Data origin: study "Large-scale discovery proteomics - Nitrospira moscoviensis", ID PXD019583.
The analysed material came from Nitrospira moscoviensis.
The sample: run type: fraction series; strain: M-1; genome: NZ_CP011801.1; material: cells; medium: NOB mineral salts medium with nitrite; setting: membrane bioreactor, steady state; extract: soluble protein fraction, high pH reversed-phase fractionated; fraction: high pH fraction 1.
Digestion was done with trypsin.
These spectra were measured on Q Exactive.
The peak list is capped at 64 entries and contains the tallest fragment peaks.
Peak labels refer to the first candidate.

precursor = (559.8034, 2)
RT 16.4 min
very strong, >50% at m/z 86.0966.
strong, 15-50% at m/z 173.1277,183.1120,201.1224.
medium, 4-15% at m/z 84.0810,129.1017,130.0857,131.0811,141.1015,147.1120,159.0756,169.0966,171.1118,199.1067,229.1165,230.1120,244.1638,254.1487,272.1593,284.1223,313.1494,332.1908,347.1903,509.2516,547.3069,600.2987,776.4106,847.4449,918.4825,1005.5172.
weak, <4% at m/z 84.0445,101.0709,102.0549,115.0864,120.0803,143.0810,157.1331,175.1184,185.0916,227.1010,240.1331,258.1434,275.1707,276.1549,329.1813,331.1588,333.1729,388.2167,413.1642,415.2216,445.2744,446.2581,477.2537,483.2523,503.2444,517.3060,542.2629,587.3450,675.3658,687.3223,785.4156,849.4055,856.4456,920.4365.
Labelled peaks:
86.0966 imm(L/I)
173.1277 a2
201.1224 b2
183.1120 b2-H2O
147.1120 y1
129.1017 y1-H2O
254.1487 b3-H2O
1005.5172 y10
171.1118 int VA
776.4106 y7
347.1903 y3
918.4825 y9
130.0857 y1-NH3
84.0810 imm(K-NH3)
230.1120 int TQ
847.4449 y8
547.3069 y5
159.0756 int SA
244.1638 a3
131.0811 int SA-CO
313.1494 int TQT-H2O
272.1593 b3
446.2581 y4
258.1434 y2-H2O
675.3658 y6
84.0445 imm(E-H2O)
331.1588 int TQT
101.0709 imm(Q)
276.1549 y2
143.0810 int AA
415.2216 y8-H2O²⁺
115.0864 int AA-CO
102.0549 imm(E)
329.1813 y3-H2O
What it could be: {"ISAATQTVAEK": "high, 99%"}
Modifications: none | Molecular formula: C47H83N13O18 | Calculated mass: 1117.5979 Da | Precursor mass error: -5.1 ppm | Intensity explained: 77% | Protein match: Putative Periplasmic chaperone Skp (NITMOv2_1689, A0A0K2GB62) | Residues: 132-142 | Species: Nitrospira moscoviensis | Residues whose order the peaks leave open: none